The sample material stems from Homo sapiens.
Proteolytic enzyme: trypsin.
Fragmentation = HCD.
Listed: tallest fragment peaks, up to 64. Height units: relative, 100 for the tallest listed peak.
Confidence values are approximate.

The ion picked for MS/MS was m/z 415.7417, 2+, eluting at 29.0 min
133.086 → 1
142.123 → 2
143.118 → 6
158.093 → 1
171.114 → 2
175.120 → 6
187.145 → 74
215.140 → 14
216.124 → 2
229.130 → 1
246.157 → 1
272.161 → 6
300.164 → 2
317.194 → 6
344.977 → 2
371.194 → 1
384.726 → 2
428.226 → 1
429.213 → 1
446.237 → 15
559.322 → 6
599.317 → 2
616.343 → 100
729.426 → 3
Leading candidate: TLGIEAAR (99%)
Modified residues: none
Formula: C35H63N11O12
Error: +3.7 ppm
Cleavages seen: 7 of 7
Species: Homo sapiens
Observed mass: 829.469 Da
Residues whose order the peaks leave open: none
Matched peaks:
internal LG-CO 143.118
y(1)-NH3 158.093
internal LG 171.114
y(1) 175.120
a(2) 187.145
b(2) 215.140
y(2)-NH3 229.130
y(2) 246.157
b(3) 272.161
y(3)-NH3 300.164
y(3) 317.194
internal GIEA 371.194
y(4)-H2O 428.226
y(4)-NH3 429.213
y(4) 446.237
y(5) 559.322
y(6)-NH3 599.317
y(6) 616.343
y(7) 729.426